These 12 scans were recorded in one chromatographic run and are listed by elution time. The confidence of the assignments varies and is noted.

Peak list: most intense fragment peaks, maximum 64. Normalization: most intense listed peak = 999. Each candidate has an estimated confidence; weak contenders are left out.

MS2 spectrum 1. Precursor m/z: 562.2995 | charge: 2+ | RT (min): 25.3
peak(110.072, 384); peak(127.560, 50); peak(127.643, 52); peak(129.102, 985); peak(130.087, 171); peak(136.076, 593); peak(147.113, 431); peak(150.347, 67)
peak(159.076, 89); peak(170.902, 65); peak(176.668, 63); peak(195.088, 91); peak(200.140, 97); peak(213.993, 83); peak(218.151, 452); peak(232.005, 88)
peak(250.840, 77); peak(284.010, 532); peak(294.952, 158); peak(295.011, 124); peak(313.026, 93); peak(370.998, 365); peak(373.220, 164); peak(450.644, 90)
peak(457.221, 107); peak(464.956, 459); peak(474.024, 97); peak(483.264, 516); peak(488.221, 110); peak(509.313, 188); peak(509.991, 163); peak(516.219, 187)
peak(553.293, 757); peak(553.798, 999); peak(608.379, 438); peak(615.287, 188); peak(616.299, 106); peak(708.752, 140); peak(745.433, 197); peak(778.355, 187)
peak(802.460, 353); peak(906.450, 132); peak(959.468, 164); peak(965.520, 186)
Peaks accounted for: 110.072 is immonium H; 129.102 is y1-H2O+; 130.087 is y1-NH3+; 136.076 is immonium Y; 147.113 is y1+; 159.076 is b2+; 195.088 is GH internal; 200.140 is y2-H2O+; 218.151 is y2+; 373.220 is y6++; 457.221 is YGHV internal; 483.264 is y8++; 509.313 is y4+; 516.219 is b5+; 553.293 is parent-H2O++; 553.798 is parent-H2O++ M+1; 608.379 is y5+; 615.287 is b6+; 745.433 is y6+; 778.355 is b7+; 802.460 is y7+; 906.450 is b8+; 959.468 is b9-H2O+; 965.520 is y8+
ID: GTYGHVYKAK (0.99)
Share of listed intensity explained: 73%
Bonds covered: 8 of 9
Observed mass: 1122.584 Da

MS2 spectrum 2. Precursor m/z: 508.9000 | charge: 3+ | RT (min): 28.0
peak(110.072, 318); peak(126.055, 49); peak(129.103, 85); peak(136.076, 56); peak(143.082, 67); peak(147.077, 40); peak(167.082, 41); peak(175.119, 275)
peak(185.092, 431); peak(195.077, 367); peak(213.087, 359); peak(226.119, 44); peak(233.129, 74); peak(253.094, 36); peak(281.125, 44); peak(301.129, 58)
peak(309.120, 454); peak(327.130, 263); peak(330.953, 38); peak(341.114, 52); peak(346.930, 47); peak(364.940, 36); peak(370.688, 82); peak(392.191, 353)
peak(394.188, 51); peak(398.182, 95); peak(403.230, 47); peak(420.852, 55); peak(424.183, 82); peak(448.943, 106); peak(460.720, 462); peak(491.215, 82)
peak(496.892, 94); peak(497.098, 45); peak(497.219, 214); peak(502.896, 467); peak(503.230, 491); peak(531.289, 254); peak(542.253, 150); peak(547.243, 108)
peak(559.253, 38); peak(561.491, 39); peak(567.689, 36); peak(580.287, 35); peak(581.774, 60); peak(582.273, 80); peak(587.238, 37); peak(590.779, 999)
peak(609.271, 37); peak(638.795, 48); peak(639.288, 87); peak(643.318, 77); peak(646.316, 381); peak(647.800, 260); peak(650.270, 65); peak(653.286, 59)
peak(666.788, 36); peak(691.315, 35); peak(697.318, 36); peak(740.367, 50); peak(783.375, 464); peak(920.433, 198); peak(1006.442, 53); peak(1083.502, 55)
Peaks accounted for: 110.072 is immonium H; 136.076 is immonium Y; 175.119 is y1+; 213.087 is b2-H2O+; 253.094 is HD internal; 301.129 is YH internal; 327.130 is b3-H2O+; 392.191 is y6++; 394.188 is y9+++; 398.182 is PYH internal; 403.230 is y3+; 424.183 is b4-H2O+; 460.720 is y7++; 502.896 is parent-H2O+++; 503.230 is parent-H2O+++ M+1; 531.289 is y4+; 542.253 is y8++; 581.774 is y9-H2O++; 582.273 is y9-H2O++ M+1; 590.779 is y9++; 609.271 is b10-H2O++; 638.795 is y10-H2O++; 639.288 is y10-NH3++; 646.316 is y5+; 647.800 is y10++; 650.270 is PYHHD internal; 666.788 is b11-H2O++; 691.315 is y11++; 783.375 is y6+; 920.433 is y7+; 1083.502 is y8+
ID: (+42.01)-TSNPYHHDQLDR (0.99)
Share of listed intensity explained: 68%
Bonds covered: 10 of 11
Observed mass: 1523.678 Da

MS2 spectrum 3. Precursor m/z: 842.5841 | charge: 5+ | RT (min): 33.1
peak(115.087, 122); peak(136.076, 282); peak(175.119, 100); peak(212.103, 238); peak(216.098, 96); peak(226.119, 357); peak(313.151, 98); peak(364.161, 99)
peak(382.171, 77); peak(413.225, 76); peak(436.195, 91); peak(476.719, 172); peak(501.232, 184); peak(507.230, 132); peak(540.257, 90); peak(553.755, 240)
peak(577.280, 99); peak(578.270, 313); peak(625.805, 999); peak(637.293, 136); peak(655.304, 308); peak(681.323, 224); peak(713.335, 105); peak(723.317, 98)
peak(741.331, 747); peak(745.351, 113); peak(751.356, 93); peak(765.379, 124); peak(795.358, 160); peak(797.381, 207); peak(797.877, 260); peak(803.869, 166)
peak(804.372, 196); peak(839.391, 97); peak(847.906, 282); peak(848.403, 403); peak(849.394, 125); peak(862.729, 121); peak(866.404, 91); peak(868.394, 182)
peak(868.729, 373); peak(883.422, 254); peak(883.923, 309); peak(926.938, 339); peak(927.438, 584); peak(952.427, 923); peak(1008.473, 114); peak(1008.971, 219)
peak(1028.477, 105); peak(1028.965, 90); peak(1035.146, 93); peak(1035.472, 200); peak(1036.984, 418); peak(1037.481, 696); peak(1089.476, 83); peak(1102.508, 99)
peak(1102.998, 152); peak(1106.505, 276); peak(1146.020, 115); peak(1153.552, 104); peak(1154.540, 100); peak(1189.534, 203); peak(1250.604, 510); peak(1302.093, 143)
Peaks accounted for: 136.076 is immonium Y; 175.119 is y1+; 212.103 is NP internal; 216.098 is SQ internal; 226.119 is QP internal; 313.151 is SQP internal; 413.225 is y3+; 436.195 is b4+; 476.719 is b9++; 501.232 is PSTSQ internal; 507.230 is b5+; 540.257 is PHAAY internal; 553.755 is b11++; 577.280 is y9++; 578.270 is b6+; 625.805 is y10++; 681.323 is y11-NH3++; 713.335 is a7+; 723.317 is b7-H2O+; 741.331 is b7+; 745.351 is y12-NH3++; 765.379 is y6+; 795.358 is b16-NH3++; 797.381 is y13++; 797.877 is y13++ M+1; 803.869 is b16++; 804.372 is b16++ M+1; 839.391 is y14-NH3++; 847.906 is y14++; 848.403 is y14++ M+1; 868.394 is y23+++; 868.729 is y23+++ M+1; 883.422 is y15++; 883.923 is y15++ M+1; 926.938 is y16++; 927.438 is y16++ M+1; 952.427 is b9+; 1008.473 is y17++; 1008.971 is y17++ M+1; 1028.477 is y18-NH3++; 1035.146 is y28+++; 1035.472 is y28+++ M+1; 1036.984 is y18++; 1037.481 is y18++ M+1; 1089.476 is b11-NH3+; 1102.508 is y19++; 1106.505 is b11+; 1146.020 is y20++; 1153.552 is y9+; 1189.534 is y21++; 1250.604 is y10+; 1302.093 is y23++
ID: SNPHAAYPNPGPSTSQPQSSMGYSATSQQPPQYSHQTHR (0.99)
Share of listed intensity explained: 90%
Bonds covered: 21 of 38
Observed mass: 4207.884 Da

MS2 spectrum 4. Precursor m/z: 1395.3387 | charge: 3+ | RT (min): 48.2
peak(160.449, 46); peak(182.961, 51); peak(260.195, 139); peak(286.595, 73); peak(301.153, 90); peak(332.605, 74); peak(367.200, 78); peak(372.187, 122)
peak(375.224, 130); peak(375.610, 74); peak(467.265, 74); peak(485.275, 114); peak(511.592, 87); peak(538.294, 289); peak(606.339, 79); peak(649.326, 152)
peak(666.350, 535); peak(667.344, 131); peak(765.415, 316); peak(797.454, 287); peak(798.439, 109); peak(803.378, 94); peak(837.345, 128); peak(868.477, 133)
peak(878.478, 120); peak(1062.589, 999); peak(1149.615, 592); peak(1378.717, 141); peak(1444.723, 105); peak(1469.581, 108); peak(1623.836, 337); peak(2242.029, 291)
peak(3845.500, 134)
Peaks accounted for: 260.195 is y2+; 301.153 is b3+; 372.187 is b4+; 375.224 is y3+; 467.265 is b5-H2O+; 485.275 is b5+; 538.294 is y4+; 649.326 is y5-NH3+; 666.350 is y5+; 667.344 is b7-NH3+; 765.415 is y6+; 797.454 is b8+; 868.477 is b9+; 1062.589 is y9+; 1149.615 is y10+; 1378.717 is y12+; 1623.836 is y15+
ID: TAQALAQLAAQHSQSGSTTTSSWDMGSTTQSPSLVQYDLK selected as M+1 (0.90)
Share of listed intensity explained: 74%
Bonds covered: 14 of 39
Observed mass: 4182.994 Da (M+1 peak)

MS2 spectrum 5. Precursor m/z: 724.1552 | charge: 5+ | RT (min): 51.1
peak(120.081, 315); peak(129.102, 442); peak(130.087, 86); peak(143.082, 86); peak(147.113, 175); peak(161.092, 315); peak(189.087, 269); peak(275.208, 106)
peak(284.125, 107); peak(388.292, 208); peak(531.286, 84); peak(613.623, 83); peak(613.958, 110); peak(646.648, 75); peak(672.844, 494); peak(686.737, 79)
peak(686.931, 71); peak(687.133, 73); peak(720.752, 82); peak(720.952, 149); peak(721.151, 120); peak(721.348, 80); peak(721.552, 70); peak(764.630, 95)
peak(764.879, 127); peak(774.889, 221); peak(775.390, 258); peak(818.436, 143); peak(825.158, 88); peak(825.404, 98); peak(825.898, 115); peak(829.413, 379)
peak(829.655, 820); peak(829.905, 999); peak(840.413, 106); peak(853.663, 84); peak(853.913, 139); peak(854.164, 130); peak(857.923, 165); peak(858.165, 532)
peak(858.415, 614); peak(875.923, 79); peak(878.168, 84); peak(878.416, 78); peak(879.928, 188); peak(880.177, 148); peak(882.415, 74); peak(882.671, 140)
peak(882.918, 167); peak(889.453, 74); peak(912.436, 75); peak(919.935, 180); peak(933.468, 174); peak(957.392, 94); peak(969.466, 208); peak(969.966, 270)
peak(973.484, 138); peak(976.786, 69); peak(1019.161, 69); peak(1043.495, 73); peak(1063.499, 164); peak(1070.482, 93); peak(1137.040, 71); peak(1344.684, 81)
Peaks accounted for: 120.081 is immonium F; 129.102 is y1-H2O+; 130.087 is y1-NH3+; 147.113 is y1+; 161.092 is a2+; 189.087 is b2+; 275.208 is y2+; 284.125 is PAD internal; 388.292 is y3+; 531.286 is y8++; 613.623 is b15+++; 613.958 is b15+++ M+1; 646.648 is b16+++; 672.844 is y11++; 720.752 is parent-NH3^5; 720.952 is parent-NH3^5 M+1; 721.151 is parent-NH3^5 M+2; 721.348 is parent-NH3^5 M+3; 774.889 is y13++; 775.390 is y13++ M+1; 818.436 is y6+; 840.413 is y14++; 853.913 is b14-H2O++; 919.935 is b15++; 933.468 is y7+; 969.466 is b16++; 969.966 is b16++ M+1; 1063.499 is b18++; 1137.040 is b19++; 1344.684 is y11+
ID: TSNPYHHDQLDRIFNVMGFPADKDWEDIKK (0.90)
Share of listed intensity explained: 46%
Bonds covered: 12 of 29
Observed mass: 3615.740 Da

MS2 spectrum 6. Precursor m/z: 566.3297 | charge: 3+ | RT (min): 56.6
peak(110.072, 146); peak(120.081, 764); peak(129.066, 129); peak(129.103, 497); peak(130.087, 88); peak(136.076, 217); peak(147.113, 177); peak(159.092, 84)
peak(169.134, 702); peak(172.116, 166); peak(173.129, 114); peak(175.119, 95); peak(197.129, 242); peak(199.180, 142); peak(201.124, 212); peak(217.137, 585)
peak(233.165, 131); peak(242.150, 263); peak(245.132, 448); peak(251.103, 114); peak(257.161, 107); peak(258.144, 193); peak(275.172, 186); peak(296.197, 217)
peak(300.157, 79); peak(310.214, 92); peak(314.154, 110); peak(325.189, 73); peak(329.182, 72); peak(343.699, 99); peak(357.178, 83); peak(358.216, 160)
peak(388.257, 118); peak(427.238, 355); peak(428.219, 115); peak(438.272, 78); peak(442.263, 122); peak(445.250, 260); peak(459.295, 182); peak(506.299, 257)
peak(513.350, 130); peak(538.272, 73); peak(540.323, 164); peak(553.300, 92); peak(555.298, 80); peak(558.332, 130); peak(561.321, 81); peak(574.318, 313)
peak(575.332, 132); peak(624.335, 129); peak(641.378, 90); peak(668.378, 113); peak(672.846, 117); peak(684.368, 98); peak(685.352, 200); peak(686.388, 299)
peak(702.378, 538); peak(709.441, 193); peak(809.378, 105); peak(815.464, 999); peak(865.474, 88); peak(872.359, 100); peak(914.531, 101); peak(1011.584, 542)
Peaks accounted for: 129.103 is y1-H2O+; 130.087 is y1-NH3+; 147.113 is y1+; 169.134 is PV-CO internal; 173.129 is LS-CO internal; 197.129 is PV internal; 201.124 is LS internal; 217.137 is a2+; 242.150 is LQ internal; 245.132 is b2+; 257.161 is y2-H2O+; 258.144 is y2-NH3+; 275.172 is y2+; 300.157 is DAI internal; 310.214 is PVL internal; 325.189 is QPV internal; 329.182 is SLQ internal; 357.178 is LQD internal; 358.216 is b3+; 388.257 is y3+; 427.238 is b4-H2O+; 438.272 is LQPV internal; 442.263 is y4-NH3+; 445.250 is b4+; 459.295 is y4+; 506.299 is y9++; 540.323 is b5-H2O+; 553.300 is PVLQD internal; 558.332 is b5+; 561.321 is y10-H2O++; 574.318 is y5+; 624.335 is PVLQDA internal; 668.378 is b6-H2O+; 684.368 is y6-H2O+; 685.352 is y6-NH3+; 686.388 is b6+; 702.378 is y6+; 815.464 is y7+; 914.531 is y8+; 1011.584 is y9+
ID: MLLSLQPVLQDAIQK (0.99)
Share of listed intensity explained: 72%
Bonds covered: 13 of 14
Observed mass: 1695.967 Da

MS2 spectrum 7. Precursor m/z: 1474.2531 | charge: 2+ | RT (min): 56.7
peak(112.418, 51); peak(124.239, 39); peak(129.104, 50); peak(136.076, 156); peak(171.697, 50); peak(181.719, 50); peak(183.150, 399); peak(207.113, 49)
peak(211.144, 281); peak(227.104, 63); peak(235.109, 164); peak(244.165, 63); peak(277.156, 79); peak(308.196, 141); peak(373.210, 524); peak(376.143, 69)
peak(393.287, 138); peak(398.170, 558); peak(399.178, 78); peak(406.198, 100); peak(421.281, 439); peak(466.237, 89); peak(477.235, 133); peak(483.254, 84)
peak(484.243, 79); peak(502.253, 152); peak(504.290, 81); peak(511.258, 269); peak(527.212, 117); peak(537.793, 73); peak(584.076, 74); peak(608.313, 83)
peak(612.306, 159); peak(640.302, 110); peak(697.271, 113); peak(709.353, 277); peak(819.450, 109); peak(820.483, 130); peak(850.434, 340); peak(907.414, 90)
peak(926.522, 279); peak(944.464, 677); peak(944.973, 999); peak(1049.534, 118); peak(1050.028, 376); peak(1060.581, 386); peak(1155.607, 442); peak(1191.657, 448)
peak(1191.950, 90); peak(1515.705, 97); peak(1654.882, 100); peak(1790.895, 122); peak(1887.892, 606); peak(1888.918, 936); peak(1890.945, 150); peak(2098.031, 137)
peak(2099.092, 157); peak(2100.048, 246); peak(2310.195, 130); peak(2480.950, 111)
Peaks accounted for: 129.104 is y1-H2O+; 136.076 is immonium Y; 183.150 is PL-CO internal; 207.113 is a2+; 211.144 is PL internal; 227.104 is EP internal; 235.109 is b2+; 277.156 is YL internal; 308.196 is PLP internal; 373.210 is y3+; 398.170 is b3+; 406.198 is YLE internal; 421.281 is PLPL internal; 484.243 is y4-H2O+; 502.253 is y4+; 511.258 is b4+; 612.306 is a5+; 640.302 is b5+; 697.271 is PPEDEE internal; 850.434 is b7+; 926.522 is y8+; 944.464 is y17++; 944.973 is y17++ M+1; 1049.534 is y19++; 1060.581 is b9+; 1191.657 is y11+; 1790.895 is y16+; 1887.892 is y17+; 2098.031 is y19+
ID: AYYLEPLPLPPEDEEPPAPTLLEPEK (0.90)
Share of listed intensity explained: 63%
Bonds covered: 11 of 25
Observed mass: 2946.492 Da

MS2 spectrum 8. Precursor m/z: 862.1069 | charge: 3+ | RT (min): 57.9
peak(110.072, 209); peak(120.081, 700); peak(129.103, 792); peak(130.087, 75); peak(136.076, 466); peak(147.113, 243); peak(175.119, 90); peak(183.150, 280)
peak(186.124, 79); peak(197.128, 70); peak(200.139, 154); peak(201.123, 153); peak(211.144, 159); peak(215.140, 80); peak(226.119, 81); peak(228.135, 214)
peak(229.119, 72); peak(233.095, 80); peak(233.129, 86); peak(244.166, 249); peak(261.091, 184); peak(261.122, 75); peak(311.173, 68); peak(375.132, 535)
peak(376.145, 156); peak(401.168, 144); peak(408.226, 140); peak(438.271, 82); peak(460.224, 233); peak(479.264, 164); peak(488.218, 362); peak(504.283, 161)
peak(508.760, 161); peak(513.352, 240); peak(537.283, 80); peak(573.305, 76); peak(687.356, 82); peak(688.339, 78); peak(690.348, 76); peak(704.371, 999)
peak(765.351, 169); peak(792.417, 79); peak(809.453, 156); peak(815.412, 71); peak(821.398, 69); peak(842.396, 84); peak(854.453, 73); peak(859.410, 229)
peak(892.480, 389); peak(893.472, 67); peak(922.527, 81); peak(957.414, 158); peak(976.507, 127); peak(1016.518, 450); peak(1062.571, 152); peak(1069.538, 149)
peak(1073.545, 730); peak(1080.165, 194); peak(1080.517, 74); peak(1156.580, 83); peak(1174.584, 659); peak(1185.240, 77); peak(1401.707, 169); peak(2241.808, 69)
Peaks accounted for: 120.081 is immonium F; 129.103 is y1-H2O+; 130.087 is y1-NH3+; 147.113 is y1+; 183.150 is PL-CO internal; 197.128 is LT-H2O internal; 200.139 is NI-CO internal; 201.123 is LS internal; 211.144 is PL internal; 215.140 is LT internal; 226.119 is QP internal; 228.135 is NI internal; 233.095 is a2+; 261.091 is b2+; 375.132 is b3+; 408.226 is y3+; 438.271 is NPLL internal; 460.224 is a4+; 479.264 is y4+; 488.218 is b4+; 508.760 is y9++; 537.283 is y10++; 687.356 is y6-NH3+; 688.339 is b6+; 704.371 is y6+; 815.412 is y7-NH3+; 854.453 is y16-NH3++; 859.410 is b8+; 1016.518 is y9+; 1069.538 is b10+; 1073.545 is y10+; 1156.580 is y11-H2O+; 1174.584 is y11+; 1401.707 is y13+
ID: MENILSGNPLLNLTGPSQPQANFK selected as M+1 (0.45) or MENILSGNPLLN(+0.98)LTGPSQPQANFK (0.40)
Observed mass: 2583.299 Da (M+1 peak)

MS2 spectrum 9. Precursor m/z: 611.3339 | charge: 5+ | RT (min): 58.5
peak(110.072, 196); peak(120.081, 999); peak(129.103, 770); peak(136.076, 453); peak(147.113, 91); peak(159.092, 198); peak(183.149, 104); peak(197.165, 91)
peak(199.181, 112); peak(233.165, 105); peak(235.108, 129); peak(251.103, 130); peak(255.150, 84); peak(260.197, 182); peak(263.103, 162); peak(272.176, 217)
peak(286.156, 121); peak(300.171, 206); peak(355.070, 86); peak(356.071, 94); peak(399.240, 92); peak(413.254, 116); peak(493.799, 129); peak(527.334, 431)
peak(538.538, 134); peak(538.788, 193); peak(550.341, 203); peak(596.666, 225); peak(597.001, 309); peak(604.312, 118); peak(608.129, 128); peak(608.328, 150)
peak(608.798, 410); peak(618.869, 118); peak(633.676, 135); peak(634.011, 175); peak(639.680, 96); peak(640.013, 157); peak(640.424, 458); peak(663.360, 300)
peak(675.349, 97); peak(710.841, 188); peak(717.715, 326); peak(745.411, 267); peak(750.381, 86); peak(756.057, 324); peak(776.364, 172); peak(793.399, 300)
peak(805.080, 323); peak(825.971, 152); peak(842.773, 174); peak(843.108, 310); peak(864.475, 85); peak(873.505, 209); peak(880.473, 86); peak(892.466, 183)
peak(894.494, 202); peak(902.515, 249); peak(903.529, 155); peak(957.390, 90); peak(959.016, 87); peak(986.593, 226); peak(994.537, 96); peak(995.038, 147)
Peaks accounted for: 110.072 is immonium H; 120.081 is immonium F; 129.103 is y1-H2O+; 136.076 is immonium Y; 147.113 is y1+; 159.092 is immonium W; 235.108 is YA internal; 263.103 is FD internal; 272.176 is WL-CO internal; 286.156 is VW internal; 300.171 is WL internal; 399.240 is VWL internal; 413.254 is WLL internal; 493.799 is y8++; 527.334 is b4+; 550.341 is y9++; 596.666 is y14+++; 597.001 is y14+++ M+1; 618.869 is y10++; 639.680 is y15+++; 640.013 is y15+++ M+1; 640.424 is b5+; 663.360 is y16+++; 717.715 is y17+++; 745.411 is y6+; 756.057 is y18+++; 805.080 is y19+++; 825.971 is y13++; 842.773 is y20+++; 843.108 is y20+++ M+1; 873.505 is y7+; 880.473 is y21+++; 894.494 is y14++; 902.515 is b7+; 959.016 is y15++; 986.593 is y8+; 994.537 is y16++; 995.038 is y16++ M+1
ID: KVWLLFDYAEHDLWHIIKFHRASK (0.99)
Share of listed intensity explained: 71%
Bonds covered: 15 of 23
Observed mass: 3051.633 Da

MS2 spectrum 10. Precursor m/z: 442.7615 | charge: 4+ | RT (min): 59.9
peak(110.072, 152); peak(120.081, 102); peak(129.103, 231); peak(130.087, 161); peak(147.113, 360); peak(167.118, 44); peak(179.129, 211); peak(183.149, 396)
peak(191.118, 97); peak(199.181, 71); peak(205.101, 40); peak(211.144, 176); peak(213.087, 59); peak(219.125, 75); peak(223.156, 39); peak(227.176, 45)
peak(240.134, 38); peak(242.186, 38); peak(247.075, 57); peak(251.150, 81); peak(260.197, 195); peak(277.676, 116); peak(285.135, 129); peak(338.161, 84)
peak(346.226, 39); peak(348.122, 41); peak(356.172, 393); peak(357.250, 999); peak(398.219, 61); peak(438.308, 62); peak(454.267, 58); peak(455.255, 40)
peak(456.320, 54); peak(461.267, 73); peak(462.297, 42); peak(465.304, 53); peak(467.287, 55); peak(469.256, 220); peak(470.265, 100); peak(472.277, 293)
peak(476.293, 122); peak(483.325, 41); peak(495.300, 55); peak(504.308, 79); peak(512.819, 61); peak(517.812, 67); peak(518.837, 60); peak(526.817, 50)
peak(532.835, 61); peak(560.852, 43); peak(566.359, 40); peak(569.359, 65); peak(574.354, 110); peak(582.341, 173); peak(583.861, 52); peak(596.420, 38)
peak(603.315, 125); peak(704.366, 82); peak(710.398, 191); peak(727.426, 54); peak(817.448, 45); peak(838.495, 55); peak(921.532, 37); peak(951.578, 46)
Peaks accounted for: 110.072 is immonium H; 120.081 is immonium F; 129.103 is y1-H2O+; 130.087 is y1-NH3+; 147.113 is y1+; 179.129 is y3++; 183.149 is PI-CO internal; 191.118 is a2+; 199.181 is LL-CO internal; 211.144 is PI internal; 213.087 is DP internal; 223.156 is HL-CO internal; 227.176 is LL internal; 242.186 is y2-H2O+; 247.075 is MD internal; 251.150 is HL internal; 260.197 is y2+; 285.135 is FH internal; 338.161 is b3-H2O+; 348.122 is TMD internal; 356.172 is b3+; 357.250 is y3+; 398.219 is FHL internal; 454.267 is y4-H2O+; 455.255 is y4-NH3+; 456.320 is KLLT internal; 467.287 is b8-H2O++; 469.256 is b4+; 472.277 is y4+; 476.293 is b8++; 532.835 is b9++; 574.354 is b10-H2O++; 582.341 is b5+; 603.315 is y5+; 704.366 is y6+; 710.398 is b6+; 817.448 is y7+; 838.495 is b7+; 951.578 is b8+
ID: AFHLLQKLLTMDPIK (0.99)
Share of listed intensity explained: 81%
Bonds covered: 12 of 14
Observed mass: 1767.017 Da

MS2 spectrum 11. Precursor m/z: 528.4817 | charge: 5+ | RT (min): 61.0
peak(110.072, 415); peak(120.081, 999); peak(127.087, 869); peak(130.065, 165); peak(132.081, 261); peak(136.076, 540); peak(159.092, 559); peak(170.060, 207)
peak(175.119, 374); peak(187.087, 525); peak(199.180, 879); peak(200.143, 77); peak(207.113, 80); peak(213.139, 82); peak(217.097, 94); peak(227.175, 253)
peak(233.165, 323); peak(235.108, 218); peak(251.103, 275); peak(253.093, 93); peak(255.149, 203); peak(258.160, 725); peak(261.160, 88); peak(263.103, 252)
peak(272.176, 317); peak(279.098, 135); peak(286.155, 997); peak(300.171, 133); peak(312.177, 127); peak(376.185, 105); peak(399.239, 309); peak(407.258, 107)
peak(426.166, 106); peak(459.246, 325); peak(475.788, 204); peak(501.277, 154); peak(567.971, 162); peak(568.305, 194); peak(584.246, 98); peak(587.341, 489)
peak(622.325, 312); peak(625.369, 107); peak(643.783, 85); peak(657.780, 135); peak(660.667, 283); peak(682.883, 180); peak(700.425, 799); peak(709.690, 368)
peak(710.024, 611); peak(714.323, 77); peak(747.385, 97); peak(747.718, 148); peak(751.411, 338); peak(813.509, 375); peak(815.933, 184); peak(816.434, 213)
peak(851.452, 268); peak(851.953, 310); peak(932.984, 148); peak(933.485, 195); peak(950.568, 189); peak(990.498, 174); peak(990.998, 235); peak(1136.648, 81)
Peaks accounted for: 110.072 is immonium H; 120.081 is immonium F; 136.076 is immonium Y; 159.092 is immonium W; 175.119 is y1+; 199.180 is LL-CO internal; 207.113 is YA-CO internal; 227.175 is LL internal; 233.165 is LF-CO internal; 235.108 is YA internal; 251.103 is DY-CO internal; 253.093 is HD internal; 258.160 is a2+; 261.160 is LF internal; 263.103 is FD internal; 272.176 is WL-CO internal; 279.098 is DY internal; 286.155 is b2+; 300.171 is WL internal; 312.177 is y2+; 376.185 is LFD internal; 399.239 is b3+; 407.258 is y6++; 426.166 is FDY internal; 459.246 is y3+; 475.788 is y7++; 501.277 is y11+++; 567.971 is y13+++; 568.305 is y13+++ M+1; 587.341 is y4+; 622.325 is y14+++; 625.369 is y9++; 660.667 is y15+++; 682.883 is y10++; 700.425 is y5+; 709.690 is y16+++; 710.024 is y16+++ M+1; 747.385 is y17+++; 747.718 is y17+++ M+1; 751.411 is y11++; 813.509 is y6+; 815.933 is y12++; 816.434 is y12++ M+1; 851.452 is y13++; 851.953 is y13++ M+1; 932.984 is y14++; 933.485 is y14++ M+1; 950.568 is y7+; 990.498 is y15++; 990.998 is y15++ M+1; 1136.648 is y8+
ID: VWLLFDYAEHDLWHIIKFHR (0.99)
Share of listed intensity explained: 84%
Bonds covered: 18 of 19
Observed mass: 2637.372 Da

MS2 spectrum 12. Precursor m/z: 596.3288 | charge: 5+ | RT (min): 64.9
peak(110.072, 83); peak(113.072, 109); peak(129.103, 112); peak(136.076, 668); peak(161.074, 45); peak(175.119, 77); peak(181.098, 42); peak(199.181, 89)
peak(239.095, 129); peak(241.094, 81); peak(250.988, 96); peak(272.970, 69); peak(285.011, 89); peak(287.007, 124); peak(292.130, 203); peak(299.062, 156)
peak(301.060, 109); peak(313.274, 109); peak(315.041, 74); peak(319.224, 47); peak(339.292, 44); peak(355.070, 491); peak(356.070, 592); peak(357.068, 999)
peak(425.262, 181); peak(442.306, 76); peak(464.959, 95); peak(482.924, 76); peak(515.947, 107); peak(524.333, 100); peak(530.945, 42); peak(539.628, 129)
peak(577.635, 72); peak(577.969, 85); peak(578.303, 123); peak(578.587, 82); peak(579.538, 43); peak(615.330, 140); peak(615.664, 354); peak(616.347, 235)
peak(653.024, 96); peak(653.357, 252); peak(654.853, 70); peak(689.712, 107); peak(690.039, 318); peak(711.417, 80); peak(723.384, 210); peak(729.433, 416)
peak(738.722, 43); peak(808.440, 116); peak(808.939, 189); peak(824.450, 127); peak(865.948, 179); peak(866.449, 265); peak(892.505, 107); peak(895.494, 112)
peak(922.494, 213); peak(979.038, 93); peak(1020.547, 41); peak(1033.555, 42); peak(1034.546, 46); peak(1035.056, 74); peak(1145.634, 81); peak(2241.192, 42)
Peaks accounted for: 110.072 is immonium H; 136.076 is immonium Y; 161.074 is a2+; 175.119 is y1+; 425.262 is y3+; 442.306 is KSLL internal; 524.333 is y4+; 577.635 is y14+++; 577.969 is y14+++ M+1; 578.303 is y14+++ M+2; 615.330 is y15+++; 615.664 is y15+++ M+1; 616.347 is b6+; 653.024 is y16+++; 653.357 is y16+++ M+1; 654.853 is y10++; 711.417 is b7-H2O+; 723.384 is y11++; 729.433 is b7+; 808.440 is y13++; 808.939 is y13++ M+1; 824.450 is y6+; 865.948 is y14++; 866.449 is y14++ M+1; 892.505 is b8+; 895.494 is y7+; 922.494 is y15++; 979.038 is y16++; 1020.547 is b9+; 1034.546 is y17-NH3++; 1035.056 is y17-NH3++ M+1; 1145.634 is y9+
ID: GMVKSLLYQILDGIHYLHANWVLHR selected as M+1 (0.90)
Share of listed intensity explained: 51%
Bonds covered: 15 of 24
Observed mass: 2976.608 Da (M+1 peak)

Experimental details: The sample is from Homo sapiens. Proteolysis: trypsin. Fragmented by HCD.